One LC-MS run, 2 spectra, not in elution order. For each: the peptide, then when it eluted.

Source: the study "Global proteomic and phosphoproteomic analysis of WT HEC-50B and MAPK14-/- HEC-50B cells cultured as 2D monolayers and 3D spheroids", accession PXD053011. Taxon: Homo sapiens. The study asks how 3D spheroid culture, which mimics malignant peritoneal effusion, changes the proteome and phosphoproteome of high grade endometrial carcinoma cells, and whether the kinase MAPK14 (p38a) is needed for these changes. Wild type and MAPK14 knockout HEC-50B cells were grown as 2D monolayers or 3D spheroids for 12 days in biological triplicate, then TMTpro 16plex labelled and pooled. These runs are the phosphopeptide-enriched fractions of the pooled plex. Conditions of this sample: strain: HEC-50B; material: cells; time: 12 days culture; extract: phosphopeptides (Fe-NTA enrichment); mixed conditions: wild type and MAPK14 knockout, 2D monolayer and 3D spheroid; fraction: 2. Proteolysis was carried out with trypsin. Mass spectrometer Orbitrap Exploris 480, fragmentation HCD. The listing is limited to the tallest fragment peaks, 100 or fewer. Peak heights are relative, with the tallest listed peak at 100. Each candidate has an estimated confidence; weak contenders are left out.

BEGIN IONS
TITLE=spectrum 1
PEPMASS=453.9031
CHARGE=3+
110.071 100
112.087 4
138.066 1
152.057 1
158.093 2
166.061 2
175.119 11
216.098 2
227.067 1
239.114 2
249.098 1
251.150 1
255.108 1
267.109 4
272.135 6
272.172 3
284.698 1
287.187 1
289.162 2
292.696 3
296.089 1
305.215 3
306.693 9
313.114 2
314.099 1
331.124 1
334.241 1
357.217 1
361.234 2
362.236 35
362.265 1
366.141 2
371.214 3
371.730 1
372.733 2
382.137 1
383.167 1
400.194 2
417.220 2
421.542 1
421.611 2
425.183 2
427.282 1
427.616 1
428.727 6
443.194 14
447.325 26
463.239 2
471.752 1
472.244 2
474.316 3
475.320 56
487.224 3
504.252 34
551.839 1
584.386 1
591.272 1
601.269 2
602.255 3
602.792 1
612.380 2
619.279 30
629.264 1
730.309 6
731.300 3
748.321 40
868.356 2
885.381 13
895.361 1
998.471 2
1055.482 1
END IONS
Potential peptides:
1. [TMTpro]-GIHEDSQNR (0.99)
Labelled peaks:
* 110.07 = imm. H
* 112.09 = imm. R-NH3
* 158.09 = y1-NH3
* 175.12 = y1
* 216.10 = int(SQ)
* 239.11 = int(HE-CO)
* 249.10 = int(HE-H2O)
* 251.15 = int(IH)
* 267.11 = int(HE)
* 272.14 = y2-NH3
* 289.16 = y2
* 305.22 = whole tag
* 306.69 = b3(2+)
* 313.11 = int(DSQ-H2O)
* 331.12 = int(DSQ)
* 334.24 = a1
* 362.24 = b1
* 371.21 = b4(2+)
* 382.14 = int(HED)
* 400.19 = y3-NH3
* 417.22 = y3
* 428.73 = b5(2+)
* 443.19 = y7(2+)
* 447.33 = a2
* 463.24 = b6-H2O(2+)
* 472.24 = b6(2+)
* 475.32 = b2
* 487.22 = y4-NH3
* 504.25 = y4
* 584.39 = a3
* 601.27 = y5-H2O
* 602.26 = y5-NH3
* 612.38 = b3
* 619.28 = y5
* 730.31 = y6-H2O
* 731.30 = y6-NH3
* 748.32 = y6
* 868.36 = y7-NH3
* 885.38 = y7
* 998.47 = y8
Retention time: 19.4 min

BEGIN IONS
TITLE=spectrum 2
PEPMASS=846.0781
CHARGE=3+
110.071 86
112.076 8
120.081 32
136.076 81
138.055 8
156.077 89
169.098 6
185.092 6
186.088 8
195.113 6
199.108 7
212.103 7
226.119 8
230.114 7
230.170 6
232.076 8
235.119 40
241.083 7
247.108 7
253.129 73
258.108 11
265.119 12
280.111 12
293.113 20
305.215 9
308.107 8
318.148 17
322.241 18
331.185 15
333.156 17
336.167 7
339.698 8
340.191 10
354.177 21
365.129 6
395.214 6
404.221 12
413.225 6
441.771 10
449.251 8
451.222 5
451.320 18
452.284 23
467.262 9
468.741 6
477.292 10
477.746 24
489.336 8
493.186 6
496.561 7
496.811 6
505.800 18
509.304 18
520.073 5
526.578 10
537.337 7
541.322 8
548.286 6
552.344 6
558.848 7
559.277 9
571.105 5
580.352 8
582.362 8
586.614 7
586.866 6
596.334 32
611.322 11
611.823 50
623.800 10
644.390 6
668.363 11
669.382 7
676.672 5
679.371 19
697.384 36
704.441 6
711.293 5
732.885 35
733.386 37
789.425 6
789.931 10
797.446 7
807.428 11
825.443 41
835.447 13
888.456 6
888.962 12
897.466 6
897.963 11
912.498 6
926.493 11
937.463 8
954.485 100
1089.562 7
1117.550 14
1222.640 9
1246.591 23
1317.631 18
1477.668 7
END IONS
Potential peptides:
1. [TMTpro]-FGSTQEYEAC[Carbamidomethyl]FGQFILTPH (0.99)
Labelled peaks:
* 110.07 = imm. H
* 120.08 = imm. F
* 136.08 = imm. Y
* 156.08 = y1
* 186.09 = int(GQ)
* 199.11 = int(TP)
* 212.10 = int(TQ-H2O)
* 230.11 = int(TQ)
* 232.08 = int(AC[Carbamidomethyl])
* 235.12 = y2-H2O
* 253.13 = y2
* 258.11 = int(QE)
* 265.12 = int(EY-CO)
* 280.11 = int(C[Carbamidomethyl]F-CO)
* 293.11 = int(EY)
* 305.22 = whole tag
* 308.11 = int(C[Carbamidomethyl]F)
* 333.16 = int(FGQ)
* 336.17 = y3-H2O
* 354.18 = y3
* 365.13 = int(C[Carbamidomethyl]FG)
* 449.25 = y4-H2O
* 452.28 = b1
* 467.26 = y4
* 493.19 = int(C[Carbamidomethyl]FGQ)
* 509.30 = b2
* 596.33 = b3
* 679.37 = b4-H2O
* 697.38 = b4
* 797.45 = a5
* 807.43 = b5-H2O
* 825.44 = b5
* 912.50 = y8
* 926.49 = a6
* 937.46 = b6-NH3
* 954.49 = b6
* 1089.56 = a7
* 1117.55 = b7
* 1246.59 = b8
* 1317.63 = b9
* 1477.67 = b10
Retention time: 81.5 min